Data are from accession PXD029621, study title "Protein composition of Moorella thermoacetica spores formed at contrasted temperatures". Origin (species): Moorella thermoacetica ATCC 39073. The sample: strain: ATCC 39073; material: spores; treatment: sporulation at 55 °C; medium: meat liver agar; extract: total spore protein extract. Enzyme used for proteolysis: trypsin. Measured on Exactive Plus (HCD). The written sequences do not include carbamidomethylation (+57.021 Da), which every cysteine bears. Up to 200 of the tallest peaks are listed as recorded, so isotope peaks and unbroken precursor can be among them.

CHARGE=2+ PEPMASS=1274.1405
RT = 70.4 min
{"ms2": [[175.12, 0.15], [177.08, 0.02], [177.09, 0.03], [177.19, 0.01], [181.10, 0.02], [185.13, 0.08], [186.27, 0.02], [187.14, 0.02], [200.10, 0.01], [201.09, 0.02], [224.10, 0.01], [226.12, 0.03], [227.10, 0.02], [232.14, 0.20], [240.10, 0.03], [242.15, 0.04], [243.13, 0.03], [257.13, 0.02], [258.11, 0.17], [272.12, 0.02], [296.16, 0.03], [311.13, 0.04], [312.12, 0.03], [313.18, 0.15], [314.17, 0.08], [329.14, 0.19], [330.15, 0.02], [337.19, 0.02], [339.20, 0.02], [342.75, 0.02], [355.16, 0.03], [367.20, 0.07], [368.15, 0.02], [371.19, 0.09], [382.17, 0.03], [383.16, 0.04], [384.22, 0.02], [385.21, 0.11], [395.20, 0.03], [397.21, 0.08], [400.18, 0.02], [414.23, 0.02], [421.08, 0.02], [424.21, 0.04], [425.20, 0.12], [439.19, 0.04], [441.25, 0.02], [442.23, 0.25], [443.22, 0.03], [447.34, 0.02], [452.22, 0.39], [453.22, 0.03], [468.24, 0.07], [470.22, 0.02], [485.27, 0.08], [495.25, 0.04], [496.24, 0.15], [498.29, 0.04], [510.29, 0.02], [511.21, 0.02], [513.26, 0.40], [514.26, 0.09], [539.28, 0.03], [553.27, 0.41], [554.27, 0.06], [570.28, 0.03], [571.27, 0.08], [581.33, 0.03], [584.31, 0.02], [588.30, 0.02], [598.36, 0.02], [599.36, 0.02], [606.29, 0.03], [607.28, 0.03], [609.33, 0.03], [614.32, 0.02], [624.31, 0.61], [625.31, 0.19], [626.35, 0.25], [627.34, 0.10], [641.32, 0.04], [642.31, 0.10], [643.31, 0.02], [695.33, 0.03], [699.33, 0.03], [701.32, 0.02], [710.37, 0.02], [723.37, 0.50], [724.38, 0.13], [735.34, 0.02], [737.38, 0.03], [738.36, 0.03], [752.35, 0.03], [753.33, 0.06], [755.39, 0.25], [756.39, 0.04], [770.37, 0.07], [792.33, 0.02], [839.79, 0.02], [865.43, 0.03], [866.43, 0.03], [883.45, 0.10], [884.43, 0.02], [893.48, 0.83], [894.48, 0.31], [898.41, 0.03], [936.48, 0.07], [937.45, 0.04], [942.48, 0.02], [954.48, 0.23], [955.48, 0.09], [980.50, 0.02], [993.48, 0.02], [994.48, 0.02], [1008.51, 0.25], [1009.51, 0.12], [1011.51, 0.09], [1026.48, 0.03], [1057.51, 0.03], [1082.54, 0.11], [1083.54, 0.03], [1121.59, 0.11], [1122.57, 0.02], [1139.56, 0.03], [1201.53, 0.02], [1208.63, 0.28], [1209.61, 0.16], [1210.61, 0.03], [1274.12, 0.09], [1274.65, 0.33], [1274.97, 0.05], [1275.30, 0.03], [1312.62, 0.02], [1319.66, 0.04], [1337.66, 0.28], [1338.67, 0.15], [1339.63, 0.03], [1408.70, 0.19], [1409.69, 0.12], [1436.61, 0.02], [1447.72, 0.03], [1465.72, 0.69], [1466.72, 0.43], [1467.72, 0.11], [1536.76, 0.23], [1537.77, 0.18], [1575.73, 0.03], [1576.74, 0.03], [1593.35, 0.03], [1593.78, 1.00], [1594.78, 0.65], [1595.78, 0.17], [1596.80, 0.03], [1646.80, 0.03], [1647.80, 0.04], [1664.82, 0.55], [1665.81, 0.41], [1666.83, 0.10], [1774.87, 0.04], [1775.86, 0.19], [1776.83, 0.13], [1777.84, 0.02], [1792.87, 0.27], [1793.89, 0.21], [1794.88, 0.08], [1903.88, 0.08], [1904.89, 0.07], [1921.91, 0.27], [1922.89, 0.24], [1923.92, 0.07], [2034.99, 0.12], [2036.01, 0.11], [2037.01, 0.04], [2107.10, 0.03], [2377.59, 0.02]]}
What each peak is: 175.12 -> y1; 185.13 -> b2; 200.10 -> QA internal; 201.09 -> EA internal; 232.14 -> y2; 240.10 -> QE-H2O internal; 242.15 -> LQ internal; 243.13 -> LE internal; 257.13 -> QAG internal; 258.11 -> QE internal; 296.16 -> b3-NH3; 311.13 -> QEA-H2O internal; 313.18 -> b3; 314.17 -> EAL internal; 329.14 -> QEA internal; 330.15 -> QEA internal isotope; 371.19 -> LQE internal; 385.21 -> DGIV internal; 395.20 -> y3; 414.23 -> a4; 424.21 -> b4-H2O; 425.20 -> b4-NH3; 442.23 -> b4; 452.22 -> y4; 453.22 -> y4 isotope; 485.27 -> a5; 495.25 -> b5-H2O; 496.24 -> b5-NH3; 513.26 -> b5; 514.26 -> b5 isotope; 553.27 -> y5; 554.27 -> y5 isotope; 606.29 -> y6-H2O; 607.28 -> y6-NH3; 624.31 -> y6; 625.31 -> y6 isotope; 626.35 -> b6; 723.37 -> y7; 724.38 -> y7 isotope; 737.38 -> b7-H2O; 738.36 -> b7-NH3; 755.39 -> b7; 756.39 -> b7 isotope; 865.43 -> b8-H2O; 866.43 -> b8-H2O isotope; 883.45 -> b8; 893.48 -> y9; 894.48 -> y9 isotope; 936.48 -> b9-H2O; 937.45 -> b9-NH3; 954.48 -> b9; 955.48 -> b9 isotope; 994.48 -> b10-NH3; 1008.51 -> y10; 1009.51 -> y10 isotope; 1011.51 -> b10; 1082.54 -> b11; 1083.54 -> b11 isotope; 1121.59 -> y11; 1139.56 -> b12; 1208.63 -> y12; 1274.12 -> p^2+; 1319.66 -> y13-H2O; 1337.66 -> y13; 1338.67 -> y13 isotope; 1339.63 -> b14; 1408.70 -> y14; 1409.69 -> y14 isotope; 1447.72 -> y15-H2O; 1465.72 -> y15; 1466.72 -> y15 isotope; 1467.72 -> y15 2nd isotope; 1536.76 -> y16; 1593.78 -> y17; 1594.78 -> y17 isotope; 1595.78 -> y17 2nd isotope; 1646.80 -> y18-H2O; 1647.80 -> y18-NH3; 1664.82 -> y18; 1665.81 -> y18 isotope; 1666.83 -> y18 2nd isotope; 1774.87 -> y19-H2O; 1775.86 -> y19-NH3; 1792.87 -> y19; 1793.89 -> y19 isotope; 1794.88 -> y19 2nd isotope; 1921.91 -> y20; 2034.99 -> y21
Ranking:
1. ALQEALEQAGAGAESLDGIVATGYGR (99%)
Formula: C108H175N31O40
Precursor mass error: +2.0 ppm
Measured neutral mass: 2546.266 Da
Stretches of unproven order: A1-L2, G18-I19